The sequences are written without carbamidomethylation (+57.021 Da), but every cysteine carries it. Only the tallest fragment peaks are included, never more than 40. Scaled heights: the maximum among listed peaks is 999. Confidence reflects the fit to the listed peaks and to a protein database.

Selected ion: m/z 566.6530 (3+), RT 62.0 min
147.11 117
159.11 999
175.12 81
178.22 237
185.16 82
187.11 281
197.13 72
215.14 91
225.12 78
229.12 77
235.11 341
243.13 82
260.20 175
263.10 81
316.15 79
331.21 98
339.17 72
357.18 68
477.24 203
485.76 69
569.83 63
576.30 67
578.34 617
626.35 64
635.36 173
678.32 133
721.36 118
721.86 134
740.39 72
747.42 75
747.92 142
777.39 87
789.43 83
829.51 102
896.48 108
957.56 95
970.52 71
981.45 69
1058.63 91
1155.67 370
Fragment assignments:
147.11: y(1)
260.20: y(2)
829.51: y(6)
957.56: y(7)
1058.63: y(8)
1155.67: y(9)
578.34: y(9)²⁺
635.36: y(10)²⁺
187.11: b(2)
316.15: b(3)
569.83: y(9)-NH3²⁺
626.35: y(10)-H2O²⁺
747.42: y(12)-H2O²⁺
747.92: y(12)-NH3²⁺
159.11: a(2)
215.14: int EL-CO
225.12: int EL-H2O
229.12: int VE
243.13: int EL
339.17: int ELN-H2O
357.18: int ELN
Match: SVELNPTQK[+114.0429]DLVLK
Assignment confidence: very strong
Cleavages seen: 9 of 13
Neutral mass: 1696.937 Da

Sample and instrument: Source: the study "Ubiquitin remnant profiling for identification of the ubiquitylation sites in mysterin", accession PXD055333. Source species: Homo sapiens. Conditions of this sample: strain: HEK293T; material: cells; genotype: mysterin wild type overexpression; extract: K-ε-GG ubiquitin remnant peptide enrichment. The proteins had been digested by trypsin. Spectra were recorded on Orbitrap Fusion Lumos using HCD fragmentation.